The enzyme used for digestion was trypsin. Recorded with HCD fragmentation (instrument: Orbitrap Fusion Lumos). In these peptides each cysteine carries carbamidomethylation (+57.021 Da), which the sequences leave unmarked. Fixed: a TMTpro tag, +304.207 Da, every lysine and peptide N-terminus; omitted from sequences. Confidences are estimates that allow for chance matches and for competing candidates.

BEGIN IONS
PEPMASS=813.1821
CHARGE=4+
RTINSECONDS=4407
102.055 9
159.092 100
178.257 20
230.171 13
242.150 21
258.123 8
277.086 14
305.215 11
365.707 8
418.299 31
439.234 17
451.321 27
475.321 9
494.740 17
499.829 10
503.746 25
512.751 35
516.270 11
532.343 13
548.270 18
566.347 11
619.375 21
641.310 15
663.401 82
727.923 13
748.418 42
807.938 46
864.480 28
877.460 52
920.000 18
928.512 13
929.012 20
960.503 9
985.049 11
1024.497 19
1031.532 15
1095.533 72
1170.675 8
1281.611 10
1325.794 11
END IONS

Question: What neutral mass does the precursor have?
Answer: 3248.699 Da = 4 × (m/z − 1.00728).

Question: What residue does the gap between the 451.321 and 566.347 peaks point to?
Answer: With a residue mass of 115.027, aspartate (D) matches the gap of 115.026.

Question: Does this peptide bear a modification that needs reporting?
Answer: The answer is yes: oxidation on M7.

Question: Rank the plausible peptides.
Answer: IGGSEEM[Oxidation]AWLQICEPTEKDK - 99%

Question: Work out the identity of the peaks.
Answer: imm E at 102.055, imm W at 159.092, int. LQ at 242.150, int. AW at 258.123, int. EM[Oxidation] at 277.086, whole tag at 305.215, b1 at 418.299, y1 at 451.321, b2 at 475.321, y3++ at 499.829, b3 at 532.343, y2 at 566.347, b4 at 619.375, y6++ at 663.401, y7++ at 727.923, b5 at 748.418, y8++ at 807.938, y9++ at 864.480, b6 at 877.460, y10-NH3++ at 920.000, y10++ at 928.512, y10++ isotope at 929.012, b7-CH4SO at 960.503, y11++ at 985.049, b7 at 1024.497, b8-CH4SO at 1031.532, b8 at 1095.533, b9 at 1281.611, y6 at 1325.794

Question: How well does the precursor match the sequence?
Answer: Calculation gives m/z 813.1792, hence an error of +3.5 ppm.

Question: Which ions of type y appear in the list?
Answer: y1, y2, y3, y6, y7, y8, y9, y10 and y11.

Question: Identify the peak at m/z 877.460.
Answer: m/z 877.460 = b6; the first 6 residues (IGGSEE), charge 1+.